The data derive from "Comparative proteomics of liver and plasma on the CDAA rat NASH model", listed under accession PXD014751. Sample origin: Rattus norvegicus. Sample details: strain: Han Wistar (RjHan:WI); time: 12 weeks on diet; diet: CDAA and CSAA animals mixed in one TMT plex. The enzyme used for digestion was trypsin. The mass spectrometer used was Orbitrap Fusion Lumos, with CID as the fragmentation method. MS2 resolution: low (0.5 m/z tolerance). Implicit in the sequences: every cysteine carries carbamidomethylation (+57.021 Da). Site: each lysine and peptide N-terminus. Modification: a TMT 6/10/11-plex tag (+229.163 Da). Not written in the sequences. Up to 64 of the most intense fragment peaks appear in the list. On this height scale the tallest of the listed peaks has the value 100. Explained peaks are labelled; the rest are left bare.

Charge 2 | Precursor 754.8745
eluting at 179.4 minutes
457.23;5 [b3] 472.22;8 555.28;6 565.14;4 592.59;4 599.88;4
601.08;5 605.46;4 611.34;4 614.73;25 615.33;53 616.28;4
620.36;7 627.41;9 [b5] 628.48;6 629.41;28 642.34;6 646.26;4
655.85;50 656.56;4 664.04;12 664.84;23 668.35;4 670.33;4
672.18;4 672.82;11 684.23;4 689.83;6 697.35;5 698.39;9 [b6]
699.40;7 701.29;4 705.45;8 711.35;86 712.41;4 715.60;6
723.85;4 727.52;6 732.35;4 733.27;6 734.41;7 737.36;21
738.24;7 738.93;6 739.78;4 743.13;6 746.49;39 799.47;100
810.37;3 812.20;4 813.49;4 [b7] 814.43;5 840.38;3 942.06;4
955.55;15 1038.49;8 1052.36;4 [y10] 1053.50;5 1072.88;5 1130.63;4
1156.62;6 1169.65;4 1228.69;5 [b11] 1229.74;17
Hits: {"AGVGIADSDNVDF": 0.60}